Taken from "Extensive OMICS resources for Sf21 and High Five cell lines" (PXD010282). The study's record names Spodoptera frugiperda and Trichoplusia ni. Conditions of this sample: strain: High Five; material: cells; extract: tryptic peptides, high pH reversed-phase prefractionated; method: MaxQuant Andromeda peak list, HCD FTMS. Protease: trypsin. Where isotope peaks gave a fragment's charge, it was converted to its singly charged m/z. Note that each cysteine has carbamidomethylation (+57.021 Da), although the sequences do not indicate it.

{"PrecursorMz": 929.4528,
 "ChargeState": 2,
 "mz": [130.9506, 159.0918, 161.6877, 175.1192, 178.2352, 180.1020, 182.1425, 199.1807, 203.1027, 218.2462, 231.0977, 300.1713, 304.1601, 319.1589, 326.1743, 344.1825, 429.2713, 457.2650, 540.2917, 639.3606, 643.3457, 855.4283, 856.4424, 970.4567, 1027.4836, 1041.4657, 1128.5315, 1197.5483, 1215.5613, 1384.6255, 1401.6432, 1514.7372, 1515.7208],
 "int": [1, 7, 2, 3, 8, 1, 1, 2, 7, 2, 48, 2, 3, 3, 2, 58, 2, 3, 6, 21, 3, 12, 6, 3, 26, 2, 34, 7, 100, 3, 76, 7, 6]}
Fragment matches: 175.1192 is y1 | 304.1601 is y2 | 540.2917 is y4 | 639.3606 is y5 | 855.4283 is y7 | 970.4567 is y8 | 1027.4836 is y9 | 1128.5315 is y10 | 1215.5613 is y11 | 1401.6432 is y12 | 1514.7372 is y13 | 231.0977 is b2 | 344.1825 is b3 | 457.2650 is b4 | 643.3457 is b5 | 1197.5483 is y11-H2O | 1384.6255 is y12-NH3 | 326.1743 is b3-H2O | 203.1027 is a2 | 429.2713 is a4 | 300.1713 is int. LW | 159.0918 is W immonium
Proposed peptide: TELLWSTGDTDVHVER - 0.99
Modifications: none | Elemental formula: C80H124N22O29 | Monoisotopic mass: 1856.8905 Da | Intensity explained: 93% | From protein: Mid1-interacting protein 1A (LOC113496545, A0A7E5VTL5) | Residues: 81-96 | Species: Trichoplusia ni | Neutral mass: 1856.891 Da | Order not shown by the fragments: T1-E2, T10-D11, H13-V14